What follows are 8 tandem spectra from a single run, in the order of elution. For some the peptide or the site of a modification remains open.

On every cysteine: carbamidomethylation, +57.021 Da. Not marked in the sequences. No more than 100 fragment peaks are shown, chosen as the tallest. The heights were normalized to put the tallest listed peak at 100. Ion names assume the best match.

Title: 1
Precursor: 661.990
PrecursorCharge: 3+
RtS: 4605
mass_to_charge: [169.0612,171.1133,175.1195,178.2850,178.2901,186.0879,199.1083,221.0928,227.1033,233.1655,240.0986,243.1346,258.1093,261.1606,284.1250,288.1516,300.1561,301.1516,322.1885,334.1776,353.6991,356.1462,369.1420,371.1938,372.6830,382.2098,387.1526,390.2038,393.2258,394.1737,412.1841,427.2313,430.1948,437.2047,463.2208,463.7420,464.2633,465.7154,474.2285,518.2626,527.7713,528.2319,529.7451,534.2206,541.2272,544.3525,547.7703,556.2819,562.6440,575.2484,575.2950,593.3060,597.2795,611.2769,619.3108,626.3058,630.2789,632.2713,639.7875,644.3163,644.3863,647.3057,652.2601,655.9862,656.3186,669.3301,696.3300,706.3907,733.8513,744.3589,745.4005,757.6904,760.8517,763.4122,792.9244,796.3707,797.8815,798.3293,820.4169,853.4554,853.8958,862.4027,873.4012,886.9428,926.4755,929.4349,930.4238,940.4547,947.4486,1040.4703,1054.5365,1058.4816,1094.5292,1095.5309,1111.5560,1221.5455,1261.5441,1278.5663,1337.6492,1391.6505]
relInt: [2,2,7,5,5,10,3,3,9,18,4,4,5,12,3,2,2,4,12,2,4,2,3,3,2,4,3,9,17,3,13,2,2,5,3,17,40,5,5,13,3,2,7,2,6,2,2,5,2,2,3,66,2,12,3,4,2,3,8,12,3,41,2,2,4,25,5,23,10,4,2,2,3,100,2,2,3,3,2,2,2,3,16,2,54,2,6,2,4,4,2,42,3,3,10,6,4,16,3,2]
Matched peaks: nothing assigned
Peptide call: none found

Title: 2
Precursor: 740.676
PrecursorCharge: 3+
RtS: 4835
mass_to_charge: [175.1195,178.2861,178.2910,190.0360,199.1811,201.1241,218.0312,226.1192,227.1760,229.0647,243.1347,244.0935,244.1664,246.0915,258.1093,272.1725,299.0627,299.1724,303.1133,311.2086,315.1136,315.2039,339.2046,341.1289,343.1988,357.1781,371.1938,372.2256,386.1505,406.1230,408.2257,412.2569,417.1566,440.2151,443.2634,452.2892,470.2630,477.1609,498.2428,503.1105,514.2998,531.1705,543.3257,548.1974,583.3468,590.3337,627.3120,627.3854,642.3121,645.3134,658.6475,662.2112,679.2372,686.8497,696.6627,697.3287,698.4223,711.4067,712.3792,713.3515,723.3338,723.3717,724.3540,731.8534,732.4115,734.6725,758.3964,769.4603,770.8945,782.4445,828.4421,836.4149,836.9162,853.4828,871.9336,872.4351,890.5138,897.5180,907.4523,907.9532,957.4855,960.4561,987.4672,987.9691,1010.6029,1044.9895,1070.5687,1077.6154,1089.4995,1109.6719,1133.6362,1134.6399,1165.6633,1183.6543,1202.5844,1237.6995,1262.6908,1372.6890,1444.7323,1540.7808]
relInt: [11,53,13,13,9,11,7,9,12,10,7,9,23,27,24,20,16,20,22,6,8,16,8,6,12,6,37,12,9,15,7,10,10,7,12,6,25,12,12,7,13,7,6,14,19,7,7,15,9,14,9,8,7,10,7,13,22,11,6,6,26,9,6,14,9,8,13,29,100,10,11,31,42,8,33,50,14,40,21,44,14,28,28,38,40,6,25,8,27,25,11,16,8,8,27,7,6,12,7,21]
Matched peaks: 175.1195 (y1 +R), 498.2428 (y4 +GHE), 645.3134 (y5 +F), 758.3964 (y6 +L), 960.4561 (y8 +SD), 1089.4995 (y9 +E), 1202.5844 (y10 +L), 1372.6890 (y12 +GL), 686.8497 (y12++), 1540.7808 (y14 +PA), 770.8945 (y14++), 836.4149 (y15++ +M), 871.9336 (y16++ +A), 907.4523 (y17++ +A), 987.4672 (y18++ +C), 658.6475 (y18+++), 696.6627 (y19+++ +N), 246.0915 (b2 +MN), 406.1230 (b3 +C), 477.1609 (b4 +A), 548.1974 (b5 +A), 679.2372 (b6 +M), 229.0647 (b2-NH3), 531.1705 (b5-NH3), 662.2112 (b6-NH3), 734.6725 (prec-NH3+++), 226.1192 (internal PAG), 303.1133 (internal CAA), 339.2046 (internal PAGL), 417.1566 (internal NCAA), 452.2892 (internal PAGLL), 836.9162 (y15++ isotope), 872.4351 (y16++ isotope), 907.9532 (y17++ isotope), 987.9691 (y18++ isotope)
Peptide call: MNCAAMPAGLLESDLFGHER via the M+1 peak
Match confidence: near certain
Cleavages seen: 14 of 19 | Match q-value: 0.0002 | Protein match: Formate hydrogenlyase transcriptional activator FhlA (fhlA, P19323) | Location: 436-455 | Taxon: Escherichia coli

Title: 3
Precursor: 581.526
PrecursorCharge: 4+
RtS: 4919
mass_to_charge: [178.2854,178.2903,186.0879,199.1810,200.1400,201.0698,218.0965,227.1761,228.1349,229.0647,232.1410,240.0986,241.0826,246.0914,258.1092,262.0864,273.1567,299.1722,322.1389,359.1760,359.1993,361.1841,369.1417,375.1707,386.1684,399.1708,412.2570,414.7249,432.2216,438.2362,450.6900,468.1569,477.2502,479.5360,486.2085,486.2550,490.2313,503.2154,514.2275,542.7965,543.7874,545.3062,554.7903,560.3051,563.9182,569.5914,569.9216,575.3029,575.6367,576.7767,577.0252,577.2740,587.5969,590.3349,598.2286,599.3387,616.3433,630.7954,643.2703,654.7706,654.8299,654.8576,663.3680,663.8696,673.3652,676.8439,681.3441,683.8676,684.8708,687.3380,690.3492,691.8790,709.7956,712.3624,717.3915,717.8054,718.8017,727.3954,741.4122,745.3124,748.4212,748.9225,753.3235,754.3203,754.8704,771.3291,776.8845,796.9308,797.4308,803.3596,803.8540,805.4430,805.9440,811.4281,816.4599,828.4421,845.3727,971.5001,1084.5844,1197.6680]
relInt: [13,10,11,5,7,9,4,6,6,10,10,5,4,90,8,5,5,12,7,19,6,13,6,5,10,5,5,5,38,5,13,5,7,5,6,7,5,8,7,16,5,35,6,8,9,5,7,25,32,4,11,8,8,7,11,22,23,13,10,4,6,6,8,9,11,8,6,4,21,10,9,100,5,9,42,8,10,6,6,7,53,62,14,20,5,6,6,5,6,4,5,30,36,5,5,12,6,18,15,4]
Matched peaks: 232.1410 (y2 +GR), 361.1841 (y3 +E), 432.2216 (y4 +A), 545.3062 (y5 +I), 273.1567 (y5++), 616.3433 (y6 +A), 717.3915 (y7 +T), 359.1993 (y7++), 816.4599 (y8 +V), 676.8439 (y13++), 712.3624 (y14++ +A), 776.8845 (y15++ +E), 258.1092 (b2 +QE), 386.1684 (b3 +Q), 514.2275 (b4 +Q), 643.2703 (b5 +E), 771.3291 (b6 +Q), 240.0986 (b2-H2O), 241.0826 (b2-NH3), 369.1417 (b3-NH3), 753.3235 (b6-H2O), 577.0252 (prec-H2O++++), 577.2740 (prec-NH3++++), 299.1722 (internal QAV), 412.2570 (internal LQAV)
Peptide call: QEQQEQEAAELQAVTAIAEGR with an aluminium ion in place of three protons (+23.958 Da) (unlocalised)
Match confidence: very likely
Protein match: DNA-directed RNA polymerase subunit omega (rpoZ, P0A802) | Location: 70-90 | Taxon: Escherichia coli

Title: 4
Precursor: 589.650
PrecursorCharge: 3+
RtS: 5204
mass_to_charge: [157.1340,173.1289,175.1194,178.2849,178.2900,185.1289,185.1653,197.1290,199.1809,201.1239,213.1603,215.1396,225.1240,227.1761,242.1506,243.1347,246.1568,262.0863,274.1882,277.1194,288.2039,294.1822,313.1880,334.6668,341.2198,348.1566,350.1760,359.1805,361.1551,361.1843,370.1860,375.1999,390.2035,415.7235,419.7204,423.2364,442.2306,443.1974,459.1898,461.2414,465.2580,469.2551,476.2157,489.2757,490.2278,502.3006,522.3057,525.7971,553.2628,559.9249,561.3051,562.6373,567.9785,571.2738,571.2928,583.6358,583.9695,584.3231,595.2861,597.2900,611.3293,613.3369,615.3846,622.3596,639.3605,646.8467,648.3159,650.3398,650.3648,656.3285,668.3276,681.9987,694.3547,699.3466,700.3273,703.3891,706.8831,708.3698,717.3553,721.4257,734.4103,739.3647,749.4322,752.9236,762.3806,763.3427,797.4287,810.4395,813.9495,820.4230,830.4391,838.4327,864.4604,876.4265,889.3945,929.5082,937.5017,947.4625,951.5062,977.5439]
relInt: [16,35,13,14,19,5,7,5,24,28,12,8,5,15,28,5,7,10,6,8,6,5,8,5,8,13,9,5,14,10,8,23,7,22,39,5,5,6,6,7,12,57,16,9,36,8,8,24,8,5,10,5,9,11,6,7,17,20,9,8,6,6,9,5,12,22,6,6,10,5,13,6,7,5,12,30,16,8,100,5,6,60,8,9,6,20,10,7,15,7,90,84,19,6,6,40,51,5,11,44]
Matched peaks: nothing assigned
Peptide call: no reliable match

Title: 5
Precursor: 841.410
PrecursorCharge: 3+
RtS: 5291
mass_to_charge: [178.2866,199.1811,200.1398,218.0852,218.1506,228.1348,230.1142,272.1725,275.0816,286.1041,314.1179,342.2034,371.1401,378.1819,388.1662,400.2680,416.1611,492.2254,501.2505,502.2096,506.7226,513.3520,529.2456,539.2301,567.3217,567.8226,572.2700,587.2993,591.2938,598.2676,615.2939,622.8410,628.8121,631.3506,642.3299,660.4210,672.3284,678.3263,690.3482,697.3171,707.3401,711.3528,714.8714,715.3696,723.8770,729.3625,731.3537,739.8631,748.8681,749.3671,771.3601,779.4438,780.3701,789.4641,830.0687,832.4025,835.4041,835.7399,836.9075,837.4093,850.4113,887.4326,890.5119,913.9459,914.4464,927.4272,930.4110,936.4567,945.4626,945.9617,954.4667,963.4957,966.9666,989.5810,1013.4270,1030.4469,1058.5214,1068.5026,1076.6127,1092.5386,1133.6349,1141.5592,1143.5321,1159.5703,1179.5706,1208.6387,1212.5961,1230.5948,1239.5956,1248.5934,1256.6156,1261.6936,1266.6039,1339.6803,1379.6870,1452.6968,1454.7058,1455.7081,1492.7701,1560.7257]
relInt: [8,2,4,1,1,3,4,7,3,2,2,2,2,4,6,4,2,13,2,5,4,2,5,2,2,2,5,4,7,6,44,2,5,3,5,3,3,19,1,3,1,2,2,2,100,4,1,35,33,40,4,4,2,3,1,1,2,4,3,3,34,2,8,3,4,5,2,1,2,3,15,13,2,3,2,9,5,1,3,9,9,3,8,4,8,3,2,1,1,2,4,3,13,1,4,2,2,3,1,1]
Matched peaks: nothing assigned
Peptide call: no peptide assigned

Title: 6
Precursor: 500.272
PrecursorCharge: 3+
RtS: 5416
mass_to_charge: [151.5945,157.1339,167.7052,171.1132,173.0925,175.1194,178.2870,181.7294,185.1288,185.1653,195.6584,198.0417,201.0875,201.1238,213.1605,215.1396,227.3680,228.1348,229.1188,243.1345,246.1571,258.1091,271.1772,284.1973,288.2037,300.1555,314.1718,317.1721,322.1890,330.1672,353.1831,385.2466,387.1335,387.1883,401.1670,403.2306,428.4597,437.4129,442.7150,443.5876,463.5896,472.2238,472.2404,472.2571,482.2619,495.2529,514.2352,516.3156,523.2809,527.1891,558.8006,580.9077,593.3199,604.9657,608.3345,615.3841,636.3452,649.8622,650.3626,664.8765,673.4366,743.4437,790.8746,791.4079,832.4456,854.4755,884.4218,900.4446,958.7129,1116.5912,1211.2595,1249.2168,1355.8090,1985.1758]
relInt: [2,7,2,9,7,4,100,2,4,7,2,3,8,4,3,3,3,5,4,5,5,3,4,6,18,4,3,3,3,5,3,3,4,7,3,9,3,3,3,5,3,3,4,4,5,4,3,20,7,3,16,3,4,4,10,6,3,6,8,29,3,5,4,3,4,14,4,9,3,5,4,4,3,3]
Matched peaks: 175.1194 (y1 +R), 288.2037 (y2 +I), 403.2306 (y3 +D), 516.3156 (y4 +L), 615.3841 (y5 +V), 743.4437 (y7 +GA), 854.4755 (y8 +E(-h2o)), 593.3199 (y11++ +SML), 649.8622 (y12++ +I), 201.0875 (b2 +AE), 314.1718 (b3 +I), 884.4218 (b9), 271.1772 (y2-NH3), 514.2352 (b5-H2O), 173.0925 (a2), 228.1348 (internal GAV), 284.1973 (internal AVL), 330.1672 (internal EIS), 353.1831 (internal LE(-h2o)GA), 650.3626 (y12++ isotope)
Peptide call: AEISMLE(-h2o)GAVLDIR
Match confidence: likely
Lower-ranked matches: AEIS(-h2o)MLEGAVLDIR [long shot]
The fragments leave the site open.
Protein match: Glutathione S-transferase class-mu 26 kDa isozyme (P08515) | Location: 90-103 | Taxon: Schistosoma japonicum

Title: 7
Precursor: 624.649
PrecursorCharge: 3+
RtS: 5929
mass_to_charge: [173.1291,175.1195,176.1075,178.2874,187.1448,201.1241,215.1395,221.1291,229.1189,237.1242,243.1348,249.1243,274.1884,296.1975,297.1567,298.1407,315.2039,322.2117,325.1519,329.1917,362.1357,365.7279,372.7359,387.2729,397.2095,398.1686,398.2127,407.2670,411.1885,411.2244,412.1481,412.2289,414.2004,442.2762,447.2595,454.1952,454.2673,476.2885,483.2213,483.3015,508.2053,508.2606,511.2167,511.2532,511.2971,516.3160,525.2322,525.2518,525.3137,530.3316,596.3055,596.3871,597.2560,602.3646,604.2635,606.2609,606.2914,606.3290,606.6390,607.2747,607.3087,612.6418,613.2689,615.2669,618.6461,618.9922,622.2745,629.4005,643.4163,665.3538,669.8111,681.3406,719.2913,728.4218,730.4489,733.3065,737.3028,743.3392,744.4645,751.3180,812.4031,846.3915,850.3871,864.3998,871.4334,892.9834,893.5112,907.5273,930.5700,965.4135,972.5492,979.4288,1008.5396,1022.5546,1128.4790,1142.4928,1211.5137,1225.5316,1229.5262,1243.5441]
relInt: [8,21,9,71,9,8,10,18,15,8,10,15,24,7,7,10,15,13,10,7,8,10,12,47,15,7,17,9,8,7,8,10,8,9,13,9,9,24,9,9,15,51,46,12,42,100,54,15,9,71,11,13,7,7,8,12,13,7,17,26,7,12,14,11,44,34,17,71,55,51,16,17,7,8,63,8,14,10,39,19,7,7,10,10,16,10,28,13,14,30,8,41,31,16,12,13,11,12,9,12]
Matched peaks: 175.1195 (y1 +R), 274.1884 (y2 +V), 387.2729 (y3 +L), 516.3160 (y4 +E), 629.4005 (y5 +I), 315.2039 (y5++), 730.4489 (y6 +T), 365.7279 (y6++), 893.5112 (y7 +Y), 447.2595 (y7++), 1008.5396 (y8 +D), 508.2606 (y12+++), 249.1243 (b2 +FT), 622.2745 (b5 +TEE(me)), 751.3180 (b6 +E), 864.3998 (b7 +I), 979.4288 (b8 +D), 1142.4928 (b9 +Y), 1243.5441 (b10 +T), 604.2635 (b5-H2O), 733.3065 (b6-H2O), 846.3915 (b7-H2O), 1225.5316 (b10-H2O), 221.1291 (a2), 618.6461 (prec-H2O+++)
Peptide call: FTTEE(me)EIDYTIELVR
Match confidence: toss-up
Lower-ranked matches: FTTE(me)EEIDYTIELVR [toss-up]
The fragments leave the site open.
Protein match: Cysteine desulfurase IscS (iscS, P0A6B9) | Location: 360-374 | Taxon: Escherichia coli

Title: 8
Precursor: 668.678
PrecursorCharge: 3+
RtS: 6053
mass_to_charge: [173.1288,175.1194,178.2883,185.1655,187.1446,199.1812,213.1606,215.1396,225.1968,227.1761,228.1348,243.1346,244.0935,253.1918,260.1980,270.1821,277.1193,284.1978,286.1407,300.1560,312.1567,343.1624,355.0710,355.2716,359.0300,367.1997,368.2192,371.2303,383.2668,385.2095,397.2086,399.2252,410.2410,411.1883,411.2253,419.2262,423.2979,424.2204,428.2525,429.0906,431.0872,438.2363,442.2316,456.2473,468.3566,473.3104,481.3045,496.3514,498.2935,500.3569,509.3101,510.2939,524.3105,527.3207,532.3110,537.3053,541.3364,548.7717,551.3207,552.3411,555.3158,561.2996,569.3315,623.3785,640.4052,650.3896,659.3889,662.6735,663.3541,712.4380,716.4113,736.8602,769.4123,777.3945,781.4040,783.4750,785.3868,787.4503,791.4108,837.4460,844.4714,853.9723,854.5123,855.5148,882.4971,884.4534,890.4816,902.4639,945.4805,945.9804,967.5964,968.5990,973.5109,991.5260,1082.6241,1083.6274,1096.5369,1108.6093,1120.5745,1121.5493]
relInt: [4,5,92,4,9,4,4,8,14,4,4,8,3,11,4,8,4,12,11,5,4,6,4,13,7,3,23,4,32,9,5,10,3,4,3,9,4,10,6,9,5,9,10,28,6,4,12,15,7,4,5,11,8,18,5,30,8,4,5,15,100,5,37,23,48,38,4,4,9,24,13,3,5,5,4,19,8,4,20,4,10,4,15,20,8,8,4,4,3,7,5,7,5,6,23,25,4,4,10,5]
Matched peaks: 175.1194 (y1 +R), 419.2262 (y3 +TE(me)), 532.3110 (y4 +L), 663.3541 (y5 +M), 791.4108 (y6 +Q), 890.4816 (y7 +V), 991.5260 (y8 +T), 1120.5745 (y9 +E), 243.1346 (b2 +IE), 300.1560 (b3 +G), 785.3868 (b7), 884.4534 (b8 +V), 973.5109 (y8-H2O), 1096.5369 (b10-H2O), 215.1396 (a2), 662.6735 (prec-H2O+++)
Peptide call: IEGGEWLVETVQMLTE(me)R
Match confidence: toss-up

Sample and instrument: Organism(s): Escherichia coli. Experimental condition: fraction: peptide SEC fraction 9. Cleaved with trypsin. MS/MS on Orbitrap Fusion Lumos, fragmentation by HCD.